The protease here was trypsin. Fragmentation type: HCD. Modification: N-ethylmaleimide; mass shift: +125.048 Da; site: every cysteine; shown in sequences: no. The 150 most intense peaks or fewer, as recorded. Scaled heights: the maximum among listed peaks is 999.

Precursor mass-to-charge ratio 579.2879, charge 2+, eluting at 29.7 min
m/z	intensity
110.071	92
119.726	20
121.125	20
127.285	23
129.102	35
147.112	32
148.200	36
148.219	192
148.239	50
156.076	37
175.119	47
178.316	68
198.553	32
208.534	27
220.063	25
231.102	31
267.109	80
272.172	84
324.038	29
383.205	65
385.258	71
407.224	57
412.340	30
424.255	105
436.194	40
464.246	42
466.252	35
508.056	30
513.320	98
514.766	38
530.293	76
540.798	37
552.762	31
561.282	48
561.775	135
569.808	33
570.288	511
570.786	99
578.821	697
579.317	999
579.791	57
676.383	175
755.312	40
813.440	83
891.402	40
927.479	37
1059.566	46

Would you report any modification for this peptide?
No, nothing to report.

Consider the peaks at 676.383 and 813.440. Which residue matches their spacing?
The interval measures 137.057 and matches histidine (H), residue mass 137.059.

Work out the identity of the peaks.
110.071 Imm-H; 175.119 y1+; 231.102 b2+; 272.172 y2+; 385.258 y3+; 407.224 y6++; 464.246 y7++; 513.320 y4+; 514.766 y8++; 570.288 prec-H2O++; 570.786 prec-H2O++ iso1; 676.383 y5+; 755.312 b6-H2O+; 813.440 y6+; 927.479 y7+

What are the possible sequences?
ETNHYQLPR
ID confidence: confident, 99%

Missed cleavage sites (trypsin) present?
No.

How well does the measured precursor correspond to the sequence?
A theoretical m/z of 579.2885 puts the error at -1.1 ppm.